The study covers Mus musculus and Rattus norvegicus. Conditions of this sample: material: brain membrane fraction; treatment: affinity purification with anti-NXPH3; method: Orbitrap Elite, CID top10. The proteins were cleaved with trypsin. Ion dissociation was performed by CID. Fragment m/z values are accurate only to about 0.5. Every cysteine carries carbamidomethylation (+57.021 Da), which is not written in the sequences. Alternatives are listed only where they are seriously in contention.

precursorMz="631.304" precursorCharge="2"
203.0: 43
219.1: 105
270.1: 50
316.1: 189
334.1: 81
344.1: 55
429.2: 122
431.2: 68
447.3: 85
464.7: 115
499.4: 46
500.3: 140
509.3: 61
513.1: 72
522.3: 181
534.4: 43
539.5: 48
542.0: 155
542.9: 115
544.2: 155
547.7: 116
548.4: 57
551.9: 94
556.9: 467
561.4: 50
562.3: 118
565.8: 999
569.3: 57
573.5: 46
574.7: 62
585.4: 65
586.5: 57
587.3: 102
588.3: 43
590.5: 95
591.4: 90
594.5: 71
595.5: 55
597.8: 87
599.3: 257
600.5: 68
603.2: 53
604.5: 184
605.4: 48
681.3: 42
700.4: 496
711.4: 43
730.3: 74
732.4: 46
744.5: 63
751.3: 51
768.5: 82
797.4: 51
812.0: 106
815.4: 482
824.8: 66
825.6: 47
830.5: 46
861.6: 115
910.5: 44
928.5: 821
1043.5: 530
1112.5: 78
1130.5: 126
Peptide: DNNRSLDLDSI, 99%
Share of listed intensity explained: 64%; Backbone bonds with an ion: 8 of 10; Measured neutral mass: 1260.593 Da; Order taken from the database: D1-N3
Ions assigned:
y2: 219.1
y3: 334.1
y4: 447.3
y5: 562.3
b3: 344.1
b4: 500.3
b5: 587.3
b6: 700.4
b7: 815.4
b8: 928.5
b9: 1043.5
b9^2: 522.3
b10: 1130.5
b10^2: 565.8
y4-18: 429.2
y5-18: 544.2
b5-18: 569.3
b7-18: 797.4
b8-18: 910.5
b10-18: 1112.5
b10-18^2: 556.9
a3 or y3-18: 316.1
b5 13C: 588.3